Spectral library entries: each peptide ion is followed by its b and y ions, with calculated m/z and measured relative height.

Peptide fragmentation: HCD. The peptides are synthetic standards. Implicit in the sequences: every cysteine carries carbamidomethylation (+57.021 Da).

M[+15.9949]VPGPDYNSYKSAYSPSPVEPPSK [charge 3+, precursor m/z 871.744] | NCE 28
147.113 / 10 y1
247.111 / 366 b2
331.198 / 41 y3
344.164 / 18 b3
377.211 / 53 y7^2+
401.185 / 11 b4
428.250 / 717 y4
469.253 / 126 y9^2+
512.769 / 34 y10^2+
557.293 / 69 y5
737.383 / 22 y14^2+
753.414 / 141 y7
818.914 / 17 y15^2+
840.446 / 45 y8
919.452 / 30 y17^2+
937.499 / 260 y9
1000.984 / 53 y18^2+
1024.531 / 141 y10
1107.023 / 81 y20^2+
1135.534 / 72 y21^2+
1184.061 / 999 y22^2+
1187.594 / 77 y11
1258.631 / 30 y12
1345.663 / 63 y13
1473.758 / 16 y14

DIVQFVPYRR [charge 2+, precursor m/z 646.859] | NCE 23
175.119 / 180 y1
229.118 / 71 b2
328.187 / 69 b3
456.245 / 49 b4
483.269 / 57 y7^2+
532.804 / 95 y8^2+
589.346 / 999 y9^2+
591.336 / 145 y4
603.314 / 119 b5
702.382 / 73 b6
837.473 / 47 y6
1118.599 / 106 b9

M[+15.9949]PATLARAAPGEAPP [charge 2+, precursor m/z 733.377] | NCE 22
213.123 / 999 y2
245.095 / 17 b2
284.160 / 84 y3
316.133 / 23 b3
567.277 / 204 y6
591.800 / 30 b12^2+
627.319 / 295 b13^2+
638.314 / 20 y7
675.845 / 134 b14^2+
899.477 / 246 b9
1150.621 / 34 y12
1182.594 / 85 b12
1253.631 / 703 b13

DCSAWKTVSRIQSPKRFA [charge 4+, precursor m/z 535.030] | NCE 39
276.065 / 118 b2
363.097 / 33 b3
463.937 / 31 y12^3+
506.635 / 48 y13^3+
568.662 / 64 y14^3+
592.341 / 76 y15^3+
595.344 / 221 y10^2+
618.372 / 90 y5
621.351 / 207 y16^3+
644.878 / 271 y11^2+
695.402 / 999 y12^2+
705.404 / 60 y6
759.449 / 504 y13^2+
833.463 / 43 y7
852.489 / 118 y14^2+
888.007 / 44 y15^2+
946.547 / 43 y8

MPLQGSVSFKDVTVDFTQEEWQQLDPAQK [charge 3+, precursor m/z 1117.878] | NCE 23
147.113 / 105 y1
443.261 / 999 y4
470.243 / 95 b4
558.288 / 321 y5
645.332 / 70 b12^2+
671.372 / 185 y6
713.365 / 108 b7
799.431 / 210 y7
802.903 / 177 b15^2+
876.437 / 110 b16^2+
927.489 / 197 y8
1055.512 / 163 b19^2+
1113.569 / 191 y9
1120.033 / 143 b20^2+
1242.611 / 190 y10
1289.656 / 92 b12
1371.654 / 140 y11
1397.673 / 104 b24^2+
1455.187 / 181 b25^2+
1489.772 / 70 b14
1499.713 / 75 y12
1604.799 / 74 b15

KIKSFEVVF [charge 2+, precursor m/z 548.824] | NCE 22
166.086 / 277 y1
242.186 / 40 b2
265.155 / 279 y2
364.223 / 13 y3
370.281 / 28 b3
416.750 / 378 b7^2+
466.284 / 999 b8^2+
493.266 / 4 y4
604.382 / 25 b5
733.424 / 78 b6
832.493 / 605 b7
855.461 / 38 y7
931.561 / 276 b8
968.545 / 40 y8

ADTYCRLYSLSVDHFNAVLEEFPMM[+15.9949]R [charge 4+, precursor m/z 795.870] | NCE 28
175.119 / 70 y1
187.071 / 20 b2
227.101 / 20 y3^2+
275.627 / 345 y4^2+
322.154 / 37 y2
349.162 / 149 y5^2+
413.683 / 21 y6^2+
453.195 / 63 y3
522.234 / 27 b8^2+
534.746 / 30 y8^2+
550.248 / 999 y4
665.808 / 24 b11^2+
671.976 / 67 b17^3+
697.316 / 429 y5
826.359 / 296 y6
841.386 / 28 b14^2+
880.398 / 45 b7
914.920 / 73 b15^2+
955.401 / 233 y7
971.941 / 195 b16^2+
1007.460 / 855 b17^2+
1043.462 / 105 b8
1056.994 / 778 b18^2+
1068.485 / 171 y8
1069.506 / 82 y18^2+
1113.536 / 318 b19^2+
1178.057 / 166 b20^2+
1242.579 / 250 b21^2+
1243.578 / 230 b10
1316.113 / 35 b22^2+

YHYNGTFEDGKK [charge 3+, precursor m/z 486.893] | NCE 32
147.113 / 286 y1
166.618 / 36 y3^2+
224.132 / 23 y4^2+
275.208 / 79 y2
289.622 / 34 b4^2+
301.130 / 999 b2
318.132 / 26 b5^2+
332.229 / 483 y3
362.187 / 219 y6^2+
447.256 / 667 y4
464.193 / 280 b3
576.299 / 851 y5
578.236 / 102 b4
635.257 / 309 b5
648.304 / 74 y11^2+
723.367 / 823 y6
736.305 / 297 b6
824.415 / 69 y7
881.436 / 83 y8
883.373 / 70 b7
995.479 / 33 y9

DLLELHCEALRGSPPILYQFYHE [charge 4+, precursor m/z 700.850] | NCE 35
148.060 / 39 y1
229.118 / 250 b2
285.119 / 711 y2
298.129 / 10 y4^2+
342.202 / 96 b3
362.158 / 21 y5^2+
443.690 / 93 y6^2+
448.183 / 310 y3
471.245 / 115 b4
498.917 / 118 b13^3+
500.232 / 19 y7^2+
584.329 / 36 b5
595.251 / 355 y4
639.008 / 7 b17^3+
653.827 / 8 y10^2+
675.845 / 28 b11^2+
704.356 / 32 b12^2+
721.388 / 51 b6
723.310 / 233 y5
725.854 / 10 y12^2+
739.690 / 12 y18^3+
747.872 / 999 b13^2+
777.384 / 7 y19^3+
796.398 / 134 b14^2+
844.925 / 170 b15^2+
858.093 / 15 y21^3+
881.419 / 13 b7
886.373 / 356 y6
901.467 / 553 b16^2+
958.009 / 211 b17^2+
999.457 / 147 y7
1010.461 / 12 b8
1039.541 / 18 b18^2+
1112.541 / 9 y8
1494.737 / 13 b13

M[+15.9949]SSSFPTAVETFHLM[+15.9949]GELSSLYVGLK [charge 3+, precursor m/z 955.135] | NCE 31
147.113 / 128 y1
235.075 / 999 b2
260.197 / 66 y2
317.218 / 384 y3
322.107 / 191 b3
409.139 / 100 b4
416.287 / 240 y4
579.350 / 143 y5
692.434 / 40 y6
779.466 / 60 y7
781.916 / 125 y14^2+
855.450 / 72 y15^2+
866.498 / 98 y8
905.974 / 64 y16^2+
970.495 / 112 y17^2+
979.582 / 107 y9
1020.030 / 64 y18^2+
1055.548 / 91 y19^2+
1154.598 / 604 y21^2+
1165.646 / 153 y11
1312.682 / 106 y12
1425.766 / 107 y13
1562.825 / 90 y14

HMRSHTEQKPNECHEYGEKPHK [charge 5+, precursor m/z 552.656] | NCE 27
147.113 / 272 y1
325.153 / 102 b5^2+
381.224 / 220 y3
429.727 / 669 y7^2+
440.198 / 277 b7^2+
494.248 / 363 y8^2+
542.244 / 174 y13^3+
568.275 / 378 b9^2+
591.595 / 999 b14^3+
634.609 / 958 b15^3+
649.299 / 123 b5
695.383 / 564 y6
858.447 / 268 y7

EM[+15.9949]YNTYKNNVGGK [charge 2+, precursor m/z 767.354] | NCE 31
147.113 / 195 y1
204.134 / 454 y2
261.156 / 999 y3
277.085 / 431 b2
360.224 / 256 y4
440.149 / 80 b3
474.267 / 184 y5
490.762 / 84 y9^2+
547.783 / 149 y10^2+
554.192 / 99 b4
588.310 / 501 y6
629.315 / 533 y11^2+
702.832 / 136 y12^2+
716.405 / 457 y7
879.468 / 519 y8
980.516 / 507 y9
1094.559 / 391 y10
1257.622 / 436 y11
1273.552 / 85 b10

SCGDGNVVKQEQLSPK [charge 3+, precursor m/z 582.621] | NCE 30
147.113 / 61 y1
244.166 / 166 y2
248.070 / 190 b2
305.091 / 13 b3
331.198 / 62 y3
444.282 / 20 y4
479.272 / 58 y8^2+
528.806 / 35 y9^2+
572.340 / 23 y5
578.340 / 21 y10^2+
663.872 / 157 y12^2+
690.251 / 18 b7
701.383 / 35 y6
721.386 / 85 y13^2+
749.897 / 999 y14^2+
829.441 / 71 y7
829.912 / 69 y15^2+
957.536 / 69 y8
1056.605 / 53 y9

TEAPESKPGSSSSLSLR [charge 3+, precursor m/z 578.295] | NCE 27
175.119 / 11 y1
231.098 / 832 b2
244.663 / 1 y4^2+
288.179 / 1 y5^2+
288.203 / 3 y2
302.135 / 277 b3
331.695 / 3 y6^2+
375.235 / 19 y3
399.187 / 2 b4
488.319 / 14 y4
495.764 / 48 y10^2+
528.230 / 2 b5
559.812 / 31 y11^2+
575.351 / 20 y5
603.328 / 115 y12^2+
615.262 / 2 b6
662.383 / 15 y6
667.849 / 91 y13^2+
716.376 / 999 y14^2+
749.415 / 12 y7
751.894 / 588 y15^2+
816.415 / 23 y16^2+
836.447 / 5 y8
893.469 / 10 y9
990.521 / 201 y10
1118.616 / 4 y11
1205.648 / 9 y12
1334.691 / 2 y13